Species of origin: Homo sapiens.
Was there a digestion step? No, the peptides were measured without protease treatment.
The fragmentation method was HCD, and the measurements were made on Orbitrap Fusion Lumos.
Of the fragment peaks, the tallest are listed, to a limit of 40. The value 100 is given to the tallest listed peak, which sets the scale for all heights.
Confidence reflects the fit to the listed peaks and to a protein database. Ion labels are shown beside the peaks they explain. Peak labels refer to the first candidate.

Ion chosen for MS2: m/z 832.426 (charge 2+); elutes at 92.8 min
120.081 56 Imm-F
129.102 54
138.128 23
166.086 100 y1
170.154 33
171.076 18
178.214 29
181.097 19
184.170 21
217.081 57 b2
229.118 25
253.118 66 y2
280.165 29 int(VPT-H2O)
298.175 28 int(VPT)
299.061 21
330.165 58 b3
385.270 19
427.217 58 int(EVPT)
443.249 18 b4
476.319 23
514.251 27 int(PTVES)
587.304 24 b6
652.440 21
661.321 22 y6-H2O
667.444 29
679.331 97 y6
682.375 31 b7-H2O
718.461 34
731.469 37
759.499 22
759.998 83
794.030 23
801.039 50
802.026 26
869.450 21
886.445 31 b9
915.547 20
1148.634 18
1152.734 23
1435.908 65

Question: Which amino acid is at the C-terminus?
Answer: Phenylalanine, symbol F.

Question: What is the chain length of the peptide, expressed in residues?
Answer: Residues: 16.

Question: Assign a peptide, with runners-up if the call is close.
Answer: SELLGSLGEVPTVESF
Certainty: 99%

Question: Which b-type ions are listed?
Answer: b2, b3, b4, b6 and b9.